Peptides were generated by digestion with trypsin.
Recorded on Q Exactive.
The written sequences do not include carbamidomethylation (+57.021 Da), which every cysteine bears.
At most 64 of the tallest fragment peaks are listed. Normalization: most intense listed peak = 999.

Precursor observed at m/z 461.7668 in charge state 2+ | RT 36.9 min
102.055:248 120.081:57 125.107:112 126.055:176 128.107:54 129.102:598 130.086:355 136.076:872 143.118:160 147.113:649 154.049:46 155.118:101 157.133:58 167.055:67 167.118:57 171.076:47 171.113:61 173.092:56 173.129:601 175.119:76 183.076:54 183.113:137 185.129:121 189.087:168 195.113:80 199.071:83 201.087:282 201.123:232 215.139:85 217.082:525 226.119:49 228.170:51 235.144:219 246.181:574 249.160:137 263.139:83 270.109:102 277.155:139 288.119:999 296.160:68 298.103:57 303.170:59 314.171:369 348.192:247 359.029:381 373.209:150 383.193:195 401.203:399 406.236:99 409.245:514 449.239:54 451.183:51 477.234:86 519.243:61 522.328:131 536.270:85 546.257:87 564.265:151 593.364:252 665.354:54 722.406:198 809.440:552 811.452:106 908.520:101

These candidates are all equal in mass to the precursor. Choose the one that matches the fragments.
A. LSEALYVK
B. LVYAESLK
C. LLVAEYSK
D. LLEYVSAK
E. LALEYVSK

Selected: A, LSEALYVK. The number of matched b and y ions is 9 for A, 2 for B, 2 for C, 2 for D and 3 for E.

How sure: high
Ions assigned:
288.119	int(SEA)
136.076	imm(Y)
147.113	y1
173.129	a2
129.102	y1-H2O
246.181	y2
809.440	y7
217.082	int(SE)
409.245	y3
401.203	b4
314.171	int(EAL)
130.086	y1-NH3
201.087	int(EA)
593.364	y5
102.055	imm(E)
348.192	int(ALY)
201.123	b2
235.144	int(YV-CO)
722.406	y6
383.193	b4-H2O
189.087	int(SE-CO)
373.209	a4
277.155	int(LY)
183.113	b2-H2O
249.160	int(LY-CO)
522.328	y4
185.129	int(AL)
270.109	int(SEA-H2O)
477.234	int(EALY)
263.139	int(YV)
199.071	int(SE-H2O)
296.160	int(EAL-H2O)
157.133	int(AL-CO)
173.092	int(EA-CO)
183.076	int(EA-H2O)
228.170	y2-H2O